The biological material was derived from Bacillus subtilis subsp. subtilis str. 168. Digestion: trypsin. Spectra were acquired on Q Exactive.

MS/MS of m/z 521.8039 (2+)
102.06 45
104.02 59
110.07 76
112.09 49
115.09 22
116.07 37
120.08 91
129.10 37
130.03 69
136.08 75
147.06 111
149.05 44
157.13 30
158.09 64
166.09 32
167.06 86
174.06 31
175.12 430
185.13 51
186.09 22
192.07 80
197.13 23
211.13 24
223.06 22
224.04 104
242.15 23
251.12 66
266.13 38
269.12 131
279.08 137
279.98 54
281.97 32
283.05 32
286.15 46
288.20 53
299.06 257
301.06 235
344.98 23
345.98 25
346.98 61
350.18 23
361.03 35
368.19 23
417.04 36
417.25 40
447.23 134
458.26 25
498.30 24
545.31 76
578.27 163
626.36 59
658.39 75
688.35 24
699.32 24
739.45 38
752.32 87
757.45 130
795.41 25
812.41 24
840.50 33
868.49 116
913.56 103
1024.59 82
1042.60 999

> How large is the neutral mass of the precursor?
(m/z − 1.00728) × 2 = 1041.593 Da.

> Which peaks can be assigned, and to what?
102.06 -> a1; 112.09 -> imm(R-NH3); 158.09 -> y1-NH3; 175.12 -> y1; 269.12 -> b2-NH3; 286.15 -> b2; 368.19 -> b3-NH3; 417.25 -> y3; 498.30 -> b4; 545.31 -> y4; 626.36 -> b5; 658.39 -> y5; 739.45 -> b6; 757.45 -> y6; 868.49 -> b7; 913.56 -> y7; 1042.60 -> precursor

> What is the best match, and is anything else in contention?
1. ERVIQLER [near certain]

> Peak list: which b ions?
b2, b4, b5, b6 and b7.

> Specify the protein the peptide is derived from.
DNA ligase (ligA, O31498), residues 475 to 482.

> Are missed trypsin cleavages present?
1 found, after R2.

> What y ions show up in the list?
y1, y3, y4, y5, y6 and y7.